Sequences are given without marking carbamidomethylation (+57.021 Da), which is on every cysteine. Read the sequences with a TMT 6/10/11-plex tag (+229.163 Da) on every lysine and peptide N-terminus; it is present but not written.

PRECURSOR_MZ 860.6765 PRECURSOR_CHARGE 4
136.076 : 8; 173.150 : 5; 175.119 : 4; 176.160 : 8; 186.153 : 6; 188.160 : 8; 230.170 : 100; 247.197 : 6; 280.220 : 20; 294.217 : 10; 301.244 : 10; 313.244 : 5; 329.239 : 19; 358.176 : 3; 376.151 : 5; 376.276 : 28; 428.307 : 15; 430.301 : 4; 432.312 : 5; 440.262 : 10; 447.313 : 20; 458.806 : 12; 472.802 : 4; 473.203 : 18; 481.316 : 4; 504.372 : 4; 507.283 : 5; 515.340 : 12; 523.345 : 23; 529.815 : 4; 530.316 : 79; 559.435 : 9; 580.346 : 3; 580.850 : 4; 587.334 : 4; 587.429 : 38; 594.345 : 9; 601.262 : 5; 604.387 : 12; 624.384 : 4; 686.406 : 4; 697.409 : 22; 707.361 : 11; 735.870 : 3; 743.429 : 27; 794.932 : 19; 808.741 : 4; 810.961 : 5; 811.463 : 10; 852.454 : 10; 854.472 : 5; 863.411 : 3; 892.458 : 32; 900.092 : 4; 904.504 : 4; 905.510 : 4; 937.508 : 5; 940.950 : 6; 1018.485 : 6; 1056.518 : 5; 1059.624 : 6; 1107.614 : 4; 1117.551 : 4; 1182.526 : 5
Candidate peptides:
  KPPYDQPCDKETCDCDGYFK (confidence 0.99)
PTMs: only the fixed ones; Molecular formula: C139[13C]16H235N31[15N]4O46S3; Error: +1.8 ppm; From protein: MAGUK p55 subfamily member 3 (Mpp3, O88910); Residues: 313-332; Measured neutral mass: 3438.677 Da; Stretches of unproven order: P2-Y4, P7-D9, K10-D14, C15-D16
Matched peaks:
136.076 : 8 "Y immonium"; 173.150 : 5 "unknown"; 175.119 : 4 "unknown"; 176.160 : 8 "unknown"; 186.153 : 6 "unknown"; 188.160 : 8 "unknown"; 230.170 : 100 "intact tag"; 247.197 : 6 "unknown"; 280.220 : 20 "unknown"; 294.217 : 10 "b1++"; 301.244 : 10 "unknown"; 313.244 : 5 "unknown"; 329.239 : 19 "unknown"; 358.176 : 3 "internal-PPY"; 376.151 : 5 "internal-PYD"; 376.276 : 28 "y1+"; 428.307 : 15 "unknown"; 430.301 : 4 "unknown"; 432.312 : 5 "unknown"; 440.262 : 10 "unknown"; 447.313 : 20 "unknown"; 458.806 : 12 "unknown"; 472.802 : 4 "b4++"; 473.203 : 18 "internal-PPYD"; 481.316 : 4 "unknown"; 504.372 : 4 "unknown"; 507.283 : 5 "unknown"; 515.340 : 12 "unknown"; 523.345 : 23 "y2+"; 529.815 : 4 "unknown"; 530.316 : 79 "b5++"; 559.435 : 9 "a1+"; 580.346 : 3 "unknown"; 580.850 : 4 "unknown"; 587.334 : 4 "unknown"; 587.429 : 38 "b1+"; 594.345 : 9 "b6++"; 601.262 : 5 "internal-PPYDQ"; 604.387 : 12 "unknown"; 624.384 : 4 "unknown"; 686.406 : 4 "y3+"; 697.409 : 22 "unknown"; 707.361 : 11 "unknown"; 735.870 : 3 "unknown"; 743.429 : 27 "y4+"; 794.932 : 19 "unknown"; 808.741 : 4 "unknown"; 810.961 : 5 "unknown"; 811.463 : 10 "unknown"; 852.454 : 10 "unknown"; 854.472 : 5 "unknown"; 863.411 : 3 "unknown"; 892.458 : 32 "unknown"; 900.092 : 4 "unknown"; 904.504 : 4 "unknown"; 905.510 : 4 "unknown"; 937.508 : 5 "unknown"; 940.950 : 6 "y11++"; 1018.485 : 6 "y6+"; 1056.518 : 5 "unknown"; 1059.624 : 6 "b5+"; 1107.614 : 4 "unknown"; 1117.551 : 4 "unknown"; 1182.526 : 5 "y15-NH3++"

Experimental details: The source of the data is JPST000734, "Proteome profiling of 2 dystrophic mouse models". The origin of the sample is Mus musculus. Experimental condition: strain: C57BL/6 background; material: tibialis anterior muscle; health: mixed: healthy and Duchenne muscular dystrophy models; time: 80 weeks of age; multiplexed genotypes: wild type, mdx, mdx52 (3 mice each); fraction: IEF fraction 46. Protein cleavage by trypsin. The peptide ions were fragmented by HCD; the mass spectrometer was Q Exactive.